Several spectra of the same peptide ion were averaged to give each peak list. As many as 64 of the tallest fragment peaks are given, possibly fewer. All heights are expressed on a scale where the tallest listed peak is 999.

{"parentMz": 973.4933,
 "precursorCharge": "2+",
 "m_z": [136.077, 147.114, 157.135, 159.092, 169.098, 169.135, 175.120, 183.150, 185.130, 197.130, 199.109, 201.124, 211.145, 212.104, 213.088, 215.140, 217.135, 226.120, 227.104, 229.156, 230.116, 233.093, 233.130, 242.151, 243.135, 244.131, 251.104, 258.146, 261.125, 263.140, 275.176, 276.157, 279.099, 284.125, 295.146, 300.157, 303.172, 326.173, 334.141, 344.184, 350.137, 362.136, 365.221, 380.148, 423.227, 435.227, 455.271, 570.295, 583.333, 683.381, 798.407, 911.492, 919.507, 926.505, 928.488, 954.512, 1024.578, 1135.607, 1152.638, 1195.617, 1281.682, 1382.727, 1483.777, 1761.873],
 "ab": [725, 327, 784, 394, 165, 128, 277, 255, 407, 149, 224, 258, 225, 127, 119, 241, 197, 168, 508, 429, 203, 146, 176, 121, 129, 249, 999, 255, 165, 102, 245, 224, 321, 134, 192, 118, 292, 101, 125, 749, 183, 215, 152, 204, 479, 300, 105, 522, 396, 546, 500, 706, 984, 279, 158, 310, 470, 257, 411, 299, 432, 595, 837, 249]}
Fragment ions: 136.08: imm Y, 147.11: y1, 157.14: a2, 185.13: b2, 242.15: internal QI, 251.10: internal N(deam)Y-CO, 258.15: y2-H2O, 276.16: y2, 279.10: internal N(deam)Y, 295.15: internal FF, 300.16: b3, 362.14: internal N(deam)YT-H2O, 380.15: internal N(deam)YT, 423.23: y3, 570.30: y4, 683.38: y5, 798.41: y6, 911.49: y7, 1024.58: y8, 1135.61: y9-NH3, 1152.64: y9, 1281.68: y10, 1382.73: y11, 1483.78: y12, 1761.87: y14
Rank 1: ALN(deam)YTTEQILDLFFEK
Certainty: confident, 99%
Modified residues: deamidation on N3; Cleavages seen: 14 of 15; Protein: DNA-directed RNA polymerase subunit beta (rpoB, P0A8V2); Position in protein: 212-227; Organism: Escherichia coli; Order taken from the database: A1-L2

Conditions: Organism of origin: Escherichia coli. Precursor fragmentation: HCD.